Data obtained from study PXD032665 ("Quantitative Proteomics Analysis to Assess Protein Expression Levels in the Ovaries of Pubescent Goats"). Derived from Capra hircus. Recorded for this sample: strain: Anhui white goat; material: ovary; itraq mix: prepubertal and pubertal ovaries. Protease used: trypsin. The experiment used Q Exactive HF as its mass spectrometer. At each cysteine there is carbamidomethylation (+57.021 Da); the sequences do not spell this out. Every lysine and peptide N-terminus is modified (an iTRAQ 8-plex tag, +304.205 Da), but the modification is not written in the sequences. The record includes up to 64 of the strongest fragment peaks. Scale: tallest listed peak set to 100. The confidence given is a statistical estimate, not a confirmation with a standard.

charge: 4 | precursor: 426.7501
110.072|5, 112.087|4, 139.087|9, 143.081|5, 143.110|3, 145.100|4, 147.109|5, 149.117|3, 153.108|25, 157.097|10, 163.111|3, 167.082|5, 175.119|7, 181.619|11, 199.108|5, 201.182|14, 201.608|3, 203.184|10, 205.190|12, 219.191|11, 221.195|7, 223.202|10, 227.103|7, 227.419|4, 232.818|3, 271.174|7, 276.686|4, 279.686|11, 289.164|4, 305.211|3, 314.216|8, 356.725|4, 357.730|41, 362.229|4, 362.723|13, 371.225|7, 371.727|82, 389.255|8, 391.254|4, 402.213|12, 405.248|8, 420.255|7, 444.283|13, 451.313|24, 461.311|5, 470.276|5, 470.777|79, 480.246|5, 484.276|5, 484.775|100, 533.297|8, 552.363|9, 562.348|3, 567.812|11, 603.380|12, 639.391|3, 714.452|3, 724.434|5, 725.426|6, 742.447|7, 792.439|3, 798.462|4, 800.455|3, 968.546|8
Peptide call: RPPSPEPSTK
Confidence in the match: 99%
Could also be: none close
Mods: only the fixed ones; Molecular formula: C61[13C]14H126N20[15N]2O22; Calculated monoisotopic mass: 1702.9827 Da; Precursor mass error: -6.7 ppm; Intensity explained: 45%; Precursor neutral mass: 1702.971 Da; Residues the ladder does not order: P3-S4
Fragment matches: 451.313 y1; 552.363 y2; 276.686 y2^2; 639.391 y3; 461.311 b1; 279.686 b2^2; 742.447 b4; 371.727 b4^2; 420.255 b5^2; 968.546 b6; 484.775 b6^2; 533.297 b7^2; 271.174 b2-17^2; 724.434 b4-18; 725.426 b4-17; 362.723 b4-18^2; 567.812 b8-18^2; 714.452 a4; 199.108 internal-PE-28; 227.103 internal-PE; 112.087 immonium R-17; 305.211 whole tag